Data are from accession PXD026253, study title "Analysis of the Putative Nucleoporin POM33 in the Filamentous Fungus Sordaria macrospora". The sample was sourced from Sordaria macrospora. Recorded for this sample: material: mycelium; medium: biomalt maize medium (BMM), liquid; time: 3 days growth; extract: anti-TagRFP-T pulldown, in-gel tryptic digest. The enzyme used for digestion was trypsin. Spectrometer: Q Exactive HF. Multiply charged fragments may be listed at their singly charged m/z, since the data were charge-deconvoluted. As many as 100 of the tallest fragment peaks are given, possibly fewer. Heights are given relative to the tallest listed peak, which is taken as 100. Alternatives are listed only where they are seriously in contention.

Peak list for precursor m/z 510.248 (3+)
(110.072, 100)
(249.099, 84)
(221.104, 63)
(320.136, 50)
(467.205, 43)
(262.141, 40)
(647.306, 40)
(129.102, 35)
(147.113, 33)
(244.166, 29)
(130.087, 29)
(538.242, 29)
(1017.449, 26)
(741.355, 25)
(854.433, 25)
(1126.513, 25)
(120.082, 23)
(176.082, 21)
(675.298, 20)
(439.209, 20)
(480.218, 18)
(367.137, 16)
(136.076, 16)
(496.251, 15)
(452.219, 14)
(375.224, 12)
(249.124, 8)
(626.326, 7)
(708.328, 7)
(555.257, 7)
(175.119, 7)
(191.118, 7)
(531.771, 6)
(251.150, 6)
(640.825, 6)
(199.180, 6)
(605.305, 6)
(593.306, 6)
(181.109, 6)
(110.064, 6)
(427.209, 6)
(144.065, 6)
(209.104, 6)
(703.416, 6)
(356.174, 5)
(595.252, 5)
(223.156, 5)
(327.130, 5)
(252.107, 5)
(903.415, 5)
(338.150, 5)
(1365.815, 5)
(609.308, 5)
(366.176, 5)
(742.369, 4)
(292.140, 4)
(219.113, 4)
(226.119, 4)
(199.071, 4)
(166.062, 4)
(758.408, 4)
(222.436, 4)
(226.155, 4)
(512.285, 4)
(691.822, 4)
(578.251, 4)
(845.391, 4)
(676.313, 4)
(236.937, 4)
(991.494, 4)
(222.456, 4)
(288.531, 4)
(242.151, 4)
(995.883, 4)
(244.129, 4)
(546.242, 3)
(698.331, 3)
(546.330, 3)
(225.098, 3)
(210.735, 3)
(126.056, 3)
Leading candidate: (-17.03)-QHAFAHIDNHLDK (prob. 99%)
Elemental formula: C68H97N21O20; Theoretical neutral mass: 1527.7219 Da; Intensity explained: 77%; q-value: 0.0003; Taxon: Sordaria macrospora
Fragment assignments:
H immonium: 110.072
b2: 249.099
a2: 221.104
b3: 320.136
b4: 467.205
y2: 262.141
a6: 647.306
y1-18: 129.102
y1: 147.113
y1-17: 130.087
b5: 538.242
b9: 1017.449
y6: 741.355
y7: 854.433
F immonium: 120.082
b6: 675.298
a4: 439.209
int. HIDN: 480.218
int. DNH: 367.137
y8(2+): 496.251
y3: 375.224
y5: 626.326
int. AF-28: 191.118
y9(2+): 531.771
int. HI: 251.150
y11(2+): 640.825
y10(2+): 605.305
int. HA-28: 181.109
int. HAFA: 427.209
int. HA: 209.104
int. HAF: 356.174
int. HI-28: 223.156
int. NH: 252.107
b8: 903.415
b6(2+): 338.150
int. HID: 366.176
a3: 292.140
int. AF: 219.113
y4: 512.285
b12(2+): 691.822
y8: 991.494
y2-18: 244.129
b4-18(2+): 225.098